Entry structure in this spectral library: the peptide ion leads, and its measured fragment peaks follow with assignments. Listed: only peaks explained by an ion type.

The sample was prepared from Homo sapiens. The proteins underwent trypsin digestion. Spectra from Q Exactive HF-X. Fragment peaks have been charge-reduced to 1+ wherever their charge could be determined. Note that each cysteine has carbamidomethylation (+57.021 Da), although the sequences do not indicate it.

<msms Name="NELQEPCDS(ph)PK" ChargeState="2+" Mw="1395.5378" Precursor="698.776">
<mzs>216.098 226.082 227.067 242.150 244.093 244.166 258.111 313.188 329.184 339.167 340.148 353.182 357.177 371.194 373.118 392.141 411.160 428.217 485.239 511.687 526.193 588.248 614.282 685.297 765.264 783.275 814.339 894.305 912.325 942.395 1022.370 1023.349 1055.486 1153.457</mzs>
<intensities>40 22 5 12 79 12 9 6 3 7 9 4 43 7 3 5 10 5 4 6 4 3 4 57 5 100 16 54 9 13 8 53 25 29</intensities>
<assignment>"a2" "b2-H2O" "b2-NH3" "int LQ" "b2" "y2" "int QE" "y3-H3PO4" "a3" "b3-H2O" "b3-NH3" "int ELQ-H2O" "b3" "int ELQ" "int PCD" "y6^2+" "y3" "y4-H3PO4" "b4" "y8-H2O^2+" "y4" "y5-H3PO4" "b5" "y6-H3PO4" "y6-H2O" "y6" "y7-H3PO4" "y7-H2O" "y7" "y8-H3PO4" "y8-H2O" "y8-NH3" "y9-H3PO4" "y9"</assignment>
</msms>
Match probability: 0.99

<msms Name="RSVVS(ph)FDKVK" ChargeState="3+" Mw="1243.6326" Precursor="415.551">
<mzs>216.145 228.171 244.136 246.181 315.214 343.208 374.277 387.199 402.736 442.281 471.293 489.304 511.300 636.375 658.366 705.395 773.395 804.459 901.491 1000.561</mzs>
<intensities>2 5 14 15 32 100 12 5 2 19 15 35 8 2 23 18 47 7 22 23</intensities>
<assignment>"a2" "y2-H2O" "b2" "y2" "a3" "b3" "y3" "b7-H3PO4^2+" "y7-H3PO4^2+" "b4" "y4-H2O" "y4" "b5-H3PO4" "y5" "b6-H3PO4" "y6-H3PO4" "b7-H3PO4" "y7-H3PO4" "b8-H3PO4" "b9-H3PO4"</assignment>
</msms>
Match probability: 0.99

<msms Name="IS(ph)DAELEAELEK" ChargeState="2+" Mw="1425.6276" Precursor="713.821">
<mzs>201.087 243.134 258.144 276.156 281.087 298.140 314.170 330.130 369.177 389.240 443.213 498.220 500.273 518.281 589.320 611.306 700.353 718.362 740.346 811.387 831.446 940.430 942.476 960.488 1031.526 1146.552 1215.576 1313.552</mzs>
<intensities>14 11 14 15 8 20 11 5 16 34 15 26 7 25 61 15 10 71 5 5 100 11 15 55 43 26 43 11</intensities>
<assignment>"int AE" "int EL" "y2-H2O" "y2" "b2" "b3-H3PO4" "int AEL" "int EAE" "b4-H3PO4" "y3" "int AELE" "b5-H3PO4" "y4-H2O" "y4" "y5" "b6-H3PO4" "y6-H2O" "y6" "b7-H3PO4" "b8-H3PO4" "y7" "b9-H3PO4" "y8-H2O" "y8" "y9" "y10" "y11-H3PO4" "y11"</assignment>
</msms>
Match probability: 0.99